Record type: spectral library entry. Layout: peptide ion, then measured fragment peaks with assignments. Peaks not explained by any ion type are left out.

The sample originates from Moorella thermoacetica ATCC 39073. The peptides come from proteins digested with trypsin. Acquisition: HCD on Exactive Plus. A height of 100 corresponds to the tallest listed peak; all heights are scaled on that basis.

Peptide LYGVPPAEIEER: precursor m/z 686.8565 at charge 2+
m/z:136.076 | ab:28 | ann:Y immonium,
m/z:175.119 | ab:27 | ann:y1,
m/z:249.160 | ab:33 | ann:a2,
m/z:277.155 | ab:35 | ann:b2,
m/z:304.161 | ab:7 | ann:y2,
m/z:334.176 | ab:51 | ann:b3,
m/z:422.214 | ab:12 | ann:y7++,
m/z:470.740 | ab:52 | ann:y8++,
m/z:746.366 | ab:5 | ann:y6,
m/z:843.421 | ab:14 | ann:y7,
m/z:940.473 | ab:100 | ann:y8,
m/z:1096.561 | ab:13 | ann:y10
Confidence: confident